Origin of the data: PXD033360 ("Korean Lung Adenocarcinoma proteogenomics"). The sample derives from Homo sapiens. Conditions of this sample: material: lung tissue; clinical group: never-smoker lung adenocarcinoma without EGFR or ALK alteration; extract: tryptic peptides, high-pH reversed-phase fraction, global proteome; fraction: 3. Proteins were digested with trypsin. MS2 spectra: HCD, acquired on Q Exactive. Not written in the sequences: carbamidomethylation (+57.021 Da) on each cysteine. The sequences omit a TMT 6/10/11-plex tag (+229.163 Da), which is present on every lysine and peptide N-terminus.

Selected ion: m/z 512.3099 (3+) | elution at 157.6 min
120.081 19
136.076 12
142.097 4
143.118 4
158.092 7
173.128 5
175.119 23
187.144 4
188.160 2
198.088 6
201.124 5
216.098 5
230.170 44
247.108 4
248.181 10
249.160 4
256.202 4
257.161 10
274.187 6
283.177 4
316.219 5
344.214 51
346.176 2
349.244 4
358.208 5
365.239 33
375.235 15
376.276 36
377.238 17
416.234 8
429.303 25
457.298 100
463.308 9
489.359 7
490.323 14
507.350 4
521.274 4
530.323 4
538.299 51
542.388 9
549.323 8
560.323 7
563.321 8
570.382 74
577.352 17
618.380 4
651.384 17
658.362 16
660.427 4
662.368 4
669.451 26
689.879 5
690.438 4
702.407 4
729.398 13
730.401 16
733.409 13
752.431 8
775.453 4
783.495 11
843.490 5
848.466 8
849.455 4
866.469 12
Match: NLLVNTLYTVR
Probability: 99%
Mods: only the fixed ones | Monoisotopic mass: 1533.9082 Da | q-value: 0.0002 | Protein match: Sortilin-related receptor (SORL1, Q92673) | Residues: 1712-1722 | Neutral mass: 1533.908 Da | Order not fixed by the main ion series: none
Annotated peaks:
120.081 19 n/a
136.076 12 imm(Y)
142.097 4 n/a
143.118 4 n/a
158.092 7 y1-17
173.128 5 TV-28 internal
175.119 23 y1
187.144 4 n/a
188.160 2 n/a
198.088 6 NT-18 internal
201.124 5 TV internal
216.098 5 NT internal
230.170 44 intact tag
247.108 4 n/a
248.181 10 n/a
249.160 4 n/a
256.202 4 n/a
257.161 10 y2-17
274.187 6 y2
283.177 4 n/a
316.219 5 a1
344.214 51 b1
346.176 2 n/a
349.244 4 n/a
358.208 5 y3-17
365.239 33 n/a
375.235 15 y3
376.276 36 n/a
377.238 17 n/a
416.234 8 n/a
429.303 25 a2
457.298 100 b2
463.308 9 n/a
489.359 7 n/a
490.323 14 n/a
507.350 4 n/a
521.274 4 y4-17
530.323 4 n/a
538.299 51 y4
542.388 9 a3
549.323 8 n/a
560.323 7 n/a
563.321 8 n/a
570.382 74 b3
577.352 17 n/a
618.380 4 n/a
651.384 17 y5
658.362 16 n/a
660.427 4 n/a
662.368 4 n/a
669.451 26 b4
689.879 5 n/a
690.438 4 n/a
702.407 4 n/a
729.398 13 n/a
730.401 16 n/a
733.409 13 n/a
752.431 8 y6
775.453 4 n/a
783.495 11 b5
843.490 5 n/a
848.466 8 y7-18
849.455 4 y7-17
866.469 12 y7